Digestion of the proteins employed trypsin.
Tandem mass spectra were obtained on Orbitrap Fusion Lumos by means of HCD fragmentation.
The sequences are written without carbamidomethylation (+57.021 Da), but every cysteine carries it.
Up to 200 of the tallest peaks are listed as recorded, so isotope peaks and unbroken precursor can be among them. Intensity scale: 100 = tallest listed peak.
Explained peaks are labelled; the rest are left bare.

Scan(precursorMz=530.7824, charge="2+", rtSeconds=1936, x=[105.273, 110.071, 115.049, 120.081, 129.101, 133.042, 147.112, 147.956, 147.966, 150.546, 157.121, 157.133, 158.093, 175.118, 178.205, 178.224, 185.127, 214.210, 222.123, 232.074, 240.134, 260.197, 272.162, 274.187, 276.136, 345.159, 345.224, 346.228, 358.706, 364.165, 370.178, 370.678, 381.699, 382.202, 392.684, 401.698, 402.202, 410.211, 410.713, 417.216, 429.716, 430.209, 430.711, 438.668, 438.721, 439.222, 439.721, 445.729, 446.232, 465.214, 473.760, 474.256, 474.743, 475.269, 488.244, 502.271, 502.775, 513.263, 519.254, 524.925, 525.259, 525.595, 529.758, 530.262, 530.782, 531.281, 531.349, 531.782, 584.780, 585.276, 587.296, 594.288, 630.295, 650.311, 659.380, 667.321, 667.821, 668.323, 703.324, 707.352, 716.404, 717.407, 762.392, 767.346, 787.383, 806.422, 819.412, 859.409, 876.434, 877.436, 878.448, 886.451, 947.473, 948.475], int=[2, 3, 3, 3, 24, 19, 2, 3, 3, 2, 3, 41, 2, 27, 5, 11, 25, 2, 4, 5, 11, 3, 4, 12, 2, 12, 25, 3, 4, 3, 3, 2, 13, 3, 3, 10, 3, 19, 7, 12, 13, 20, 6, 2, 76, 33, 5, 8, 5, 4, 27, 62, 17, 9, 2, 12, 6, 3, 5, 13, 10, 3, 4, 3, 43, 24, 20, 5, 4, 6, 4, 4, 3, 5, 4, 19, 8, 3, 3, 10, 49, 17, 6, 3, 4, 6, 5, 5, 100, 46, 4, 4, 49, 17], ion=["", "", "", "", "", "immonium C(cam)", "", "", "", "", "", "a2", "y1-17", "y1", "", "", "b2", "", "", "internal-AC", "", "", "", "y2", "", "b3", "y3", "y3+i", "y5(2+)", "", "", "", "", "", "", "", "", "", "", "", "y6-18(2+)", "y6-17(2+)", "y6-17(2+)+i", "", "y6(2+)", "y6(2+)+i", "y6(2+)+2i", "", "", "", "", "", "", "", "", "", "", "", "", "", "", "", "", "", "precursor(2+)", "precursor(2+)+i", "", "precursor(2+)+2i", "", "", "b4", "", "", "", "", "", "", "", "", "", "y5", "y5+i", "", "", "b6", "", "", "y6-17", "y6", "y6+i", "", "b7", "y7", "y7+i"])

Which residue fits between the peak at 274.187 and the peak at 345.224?
The observed gap, 71.037, agrees with the residue mass of alanine (A), 71.037.

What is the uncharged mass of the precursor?
From (m/z − 1.00728) × 2 we get 1059.550 Da.

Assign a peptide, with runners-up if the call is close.
LACK[GG]EAVR
P(correct): 0.99
Competing matches: none in contention

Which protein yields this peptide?
T-complex protein 1 subunit alpha (TCP1, P17987), residues 123 to 130.

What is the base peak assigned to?
It is y6 at m/z 876.434: the last 6 residues (CKEAVR), charge 1+.